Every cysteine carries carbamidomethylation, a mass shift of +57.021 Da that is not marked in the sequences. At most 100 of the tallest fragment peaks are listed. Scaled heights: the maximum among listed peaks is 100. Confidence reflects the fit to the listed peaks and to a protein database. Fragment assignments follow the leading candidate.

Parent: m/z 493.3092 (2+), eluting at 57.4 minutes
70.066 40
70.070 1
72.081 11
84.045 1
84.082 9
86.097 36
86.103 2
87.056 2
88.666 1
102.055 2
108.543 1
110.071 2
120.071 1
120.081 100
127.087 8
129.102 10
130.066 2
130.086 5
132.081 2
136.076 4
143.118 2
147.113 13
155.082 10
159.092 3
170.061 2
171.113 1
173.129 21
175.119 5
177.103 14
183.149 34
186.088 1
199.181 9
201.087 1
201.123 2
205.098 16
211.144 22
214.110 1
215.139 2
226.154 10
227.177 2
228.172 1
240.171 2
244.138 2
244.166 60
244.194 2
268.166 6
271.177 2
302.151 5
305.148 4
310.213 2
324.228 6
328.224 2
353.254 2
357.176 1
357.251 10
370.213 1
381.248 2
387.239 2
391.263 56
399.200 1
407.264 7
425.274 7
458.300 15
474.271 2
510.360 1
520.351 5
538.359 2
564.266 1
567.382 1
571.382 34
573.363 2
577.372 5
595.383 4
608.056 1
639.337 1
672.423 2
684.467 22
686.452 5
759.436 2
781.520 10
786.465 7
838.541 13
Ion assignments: 70.066 (Imm-P); 84.082 (Imm-K-17); 86.097 (Imm-L/I); 120.081 (Imm-F); 127.087 (internal GP-28); 129.102 (y1-18); 130.086 (y1-17); 147.113 (y1); 155.082 (internal GP); 177.103 (a2); 183.149 (internal PL-28); 199.181 (internal LL-28); 205.098 (b2); 211.144 (internal PL); 215.139 (internal LT); 226.154 (y2-18); 227.177 (internal LL); 244.166 (y2); 268.166 (internal GPL); 302.151 (b3); 310.213 (internal LLT-18); 324.228 (internal PLL); 328.224 (internal LLT); 357.251 (y3); 381.248 (internal GPLL); 391.263 (y7^2+); 425.274 (internal PLLT); 458.300 (y4); 538.359 (internal PLLTL); 571.382 (y5); 684.467 (y6); 781.520 (y7); 838.541 (y8)
Sequence: FGPLLTLPK
Probability: 0.99
Mods: none
Formula: C49H80N10O11
Measured neutral mass: 984.604 Da

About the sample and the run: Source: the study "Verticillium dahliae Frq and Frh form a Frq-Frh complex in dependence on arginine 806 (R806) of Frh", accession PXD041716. Source species: Verticillium dahliae JR2. Experimental condition: strain: JR2; material: mycelium; medium: simulated xylem medium (liquid); time: 2 days. The enzyme used for digestion was trypsin. Recorded with HCD fragmentation (instrument: Q Exactive HF).